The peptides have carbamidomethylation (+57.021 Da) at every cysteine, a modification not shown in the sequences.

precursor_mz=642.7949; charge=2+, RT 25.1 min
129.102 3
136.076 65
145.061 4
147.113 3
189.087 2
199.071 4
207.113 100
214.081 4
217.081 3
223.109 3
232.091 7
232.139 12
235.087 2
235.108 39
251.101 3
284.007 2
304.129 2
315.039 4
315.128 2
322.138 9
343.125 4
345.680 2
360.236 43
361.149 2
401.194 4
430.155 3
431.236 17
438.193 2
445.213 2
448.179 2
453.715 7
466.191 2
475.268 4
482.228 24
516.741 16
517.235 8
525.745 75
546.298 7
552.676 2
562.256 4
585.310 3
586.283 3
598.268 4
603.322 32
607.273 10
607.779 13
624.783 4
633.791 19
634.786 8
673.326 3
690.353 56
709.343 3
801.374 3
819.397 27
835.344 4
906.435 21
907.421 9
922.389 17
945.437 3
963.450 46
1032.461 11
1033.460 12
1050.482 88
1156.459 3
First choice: AYSGSESGADGRK
Assignment confidence: high
Modifications: none | Elemental formula: C51H81N17O22 | Calculated monoisotopic mass: 1283.5742 Da | Share of listed intensity explained: 88% | Cleavages seen: 11 of 12 | Precursor neutral mass: 1283.575 Da | Residues the ladder does not order: G11-R12
Peak labels: 147.11 is y1 +K, 360.24 is y3 +GR, 475.27 is y4 +D, 546.30 is y5 +A, 603.32 is y6 +G, 690.35 is y7 +S, 345.68 is y7++, 819.40 is y8 +E, 906.44 is y9 +S, 453.72 is y9++, 963.45 is y10 +G, 482.23 is y10++, 1050.48 is y11 +S, 525.75 is y11++, 607.27 is y12++ +Y, 235.11 is b2 +AY, 322.14 is b3 +S, 466.19 is b5 +GS, 129.10 is y1-H2O, 585.31 is y6-H2O, 673.33 is y7-NH3, 401.19 is y8-H2O++, 945.44 is y10-H2O, 1032.46 is y11-H2O, 1033.46 is y11-NH3, 516.74 is y11-H2O++, 517.24 is y11-NH3++, 598.27 is y12-H2O++, 304.13 is b3-H2O, 361.15 is b4-H2O, 448.18 is b5-H2O, 207.11 is a2, 633.79 is precursor-H2O++, 145.06 is internal SG, 189.09 is internal SE-CO, 199.07 is internal SE-H2O, 214.08 is internal SGS-H2O, 217.08 is internal SE, 223.11 is internal YS-CO, 232.09 is internal SGS, 251.10 is internal YS, 136.08 is imm. Y, 607.78 is y12++ iso1

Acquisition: Organism(s): Homo sapiens. Ion dissociation was performed by HCD.